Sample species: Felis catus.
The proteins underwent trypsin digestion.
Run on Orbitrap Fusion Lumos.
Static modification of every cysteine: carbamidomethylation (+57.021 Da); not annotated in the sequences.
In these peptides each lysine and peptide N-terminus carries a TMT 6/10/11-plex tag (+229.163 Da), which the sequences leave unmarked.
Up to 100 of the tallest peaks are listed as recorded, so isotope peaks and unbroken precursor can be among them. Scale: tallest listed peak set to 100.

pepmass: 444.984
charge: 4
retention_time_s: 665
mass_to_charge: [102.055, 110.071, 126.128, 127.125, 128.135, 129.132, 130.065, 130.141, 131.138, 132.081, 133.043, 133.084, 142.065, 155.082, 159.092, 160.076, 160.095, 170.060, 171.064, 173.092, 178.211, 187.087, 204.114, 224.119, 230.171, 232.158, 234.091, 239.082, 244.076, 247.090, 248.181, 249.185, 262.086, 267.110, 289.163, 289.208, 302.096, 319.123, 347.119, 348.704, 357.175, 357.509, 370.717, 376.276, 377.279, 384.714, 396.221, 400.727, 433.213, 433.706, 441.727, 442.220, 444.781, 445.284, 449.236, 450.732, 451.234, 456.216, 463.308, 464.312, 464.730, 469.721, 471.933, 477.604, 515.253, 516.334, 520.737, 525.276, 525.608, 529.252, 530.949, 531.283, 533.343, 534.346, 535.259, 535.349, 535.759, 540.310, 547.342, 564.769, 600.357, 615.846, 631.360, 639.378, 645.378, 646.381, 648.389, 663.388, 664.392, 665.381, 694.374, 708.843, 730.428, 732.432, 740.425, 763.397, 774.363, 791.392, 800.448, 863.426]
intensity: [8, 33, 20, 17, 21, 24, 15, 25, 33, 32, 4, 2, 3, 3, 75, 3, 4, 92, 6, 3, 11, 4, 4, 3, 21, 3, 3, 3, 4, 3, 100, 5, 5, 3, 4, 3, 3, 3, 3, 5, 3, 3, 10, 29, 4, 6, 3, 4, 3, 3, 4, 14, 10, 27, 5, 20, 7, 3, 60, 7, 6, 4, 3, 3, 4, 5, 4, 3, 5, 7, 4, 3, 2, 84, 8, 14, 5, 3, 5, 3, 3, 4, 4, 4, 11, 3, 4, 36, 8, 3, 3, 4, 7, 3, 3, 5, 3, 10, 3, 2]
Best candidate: WCTVSNHEASK
Chance of being right: 99%
Elemental formula: C71[13C]8H123N19[15N]2O23S
Intensity explained: 50%
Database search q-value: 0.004
Source protein: Serotransferrin (TF, A0ABI7XZV6)
Protein positions: 28-38
Measured neutral mass: 1775.907 Da
Order not fixed by the main ion series: W1-S5
Peak labels: 534.35 -> y3 | 159.09 -> Imm-W | 463.31 -> y2 | 663.39 -> y4 | 131.14 -> reporter ion | 110.07 -> Imm-H | 376.28 -> y1 | 130.14 -> reporter ion | 129.13 -> reporter ion | 128.14 -> reporter ion | 230.17 -> cleaved tag | 126.13 -> reporter ion | 127.13 -> reporter ion | 535.35 -> y3 13C | 645.38 -> y4-18 | 102.06 -> Imm-E | 664.39 -> y4 13C | 464.31 -> y2 13C | 516.33 -> y3-18 | 449.24 -> y6-17(2+) | 160.10 -> Imm-W 13C | 377.28 -> y1 13C | 400.73 -> y5(2+) | 133.04 -> Imm-C(cam) | 800.45 -> y5 | 232.16 -> y2(2+) | 646.38 -> y4-18 13C | 863.43 -> b5